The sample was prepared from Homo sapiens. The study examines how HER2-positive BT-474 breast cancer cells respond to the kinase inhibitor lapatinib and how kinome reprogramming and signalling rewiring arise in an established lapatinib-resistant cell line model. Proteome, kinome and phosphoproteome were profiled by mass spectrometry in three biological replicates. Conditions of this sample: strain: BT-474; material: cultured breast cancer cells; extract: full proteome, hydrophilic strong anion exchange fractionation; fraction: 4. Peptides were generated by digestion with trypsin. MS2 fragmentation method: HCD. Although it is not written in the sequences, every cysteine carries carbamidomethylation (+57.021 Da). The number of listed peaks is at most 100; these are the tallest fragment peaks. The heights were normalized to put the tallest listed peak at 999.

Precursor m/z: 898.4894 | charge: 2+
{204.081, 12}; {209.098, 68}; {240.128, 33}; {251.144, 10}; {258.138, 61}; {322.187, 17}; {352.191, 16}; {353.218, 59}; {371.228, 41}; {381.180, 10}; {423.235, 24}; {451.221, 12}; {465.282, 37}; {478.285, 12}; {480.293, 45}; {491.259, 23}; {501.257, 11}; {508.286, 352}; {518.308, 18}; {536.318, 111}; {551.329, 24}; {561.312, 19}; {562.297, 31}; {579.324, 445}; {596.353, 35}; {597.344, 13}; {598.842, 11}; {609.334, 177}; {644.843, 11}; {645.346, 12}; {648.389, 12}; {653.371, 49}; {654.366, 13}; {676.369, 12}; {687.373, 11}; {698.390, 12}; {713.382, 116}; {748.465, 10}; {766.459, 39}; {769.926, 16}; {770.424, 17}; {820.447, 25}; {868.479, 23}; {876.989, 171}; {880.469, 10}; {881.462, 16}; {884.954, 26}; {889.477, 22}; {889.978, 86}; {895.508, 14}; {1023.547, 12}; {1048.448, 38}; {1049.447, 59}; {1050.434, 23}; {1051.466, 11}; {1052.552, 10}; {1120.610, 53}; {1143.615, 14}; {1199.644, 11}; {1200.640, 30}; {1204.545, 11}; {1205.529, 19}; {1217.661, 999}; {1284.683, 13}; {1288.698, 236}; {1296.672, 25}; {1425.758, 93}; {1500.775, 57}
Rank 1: [+43.0058]-LTIHAPPQELGPPVQR
Certainty: 99%
Modified residues: carbamylation on the N-terminus
Calculated mass: 1794.9741 Da
Explained intensity: 73%
Cleavages seen: 10 of 15
Protein: Nucleoprotein TPR (TPR, P12270)
Location: 2085-2100
Taxon: Homo sapiens
Observed mass: 1794.964 Da
Order not shown by the fragments: Q8-E9, P12-R16
Interpreted peaks:
322.187 → int IHA
353.218 → b3-H2O
371.228 → b3
423.235 → int TIHA
480.293 → a4
508.286 → b4
551.329 → a5
561.312 → b5-H2O
579.324 → b5
596.353 → y5
609.334 → y11++
653.371 → y6
676.369 → b6
713.382 → y13++
766.459 → y7
769.926 → y14++
770.424 → y14++ isotope
820.447 → y15++
889.978 → precursor-NH3++
1023.547 → y9
1120.610 → y10
1143.615 → b10
1199.644 → y11-H2O
1200.640 → b11
1217.661 → y11
1288.698 → y12
1425.758 → y13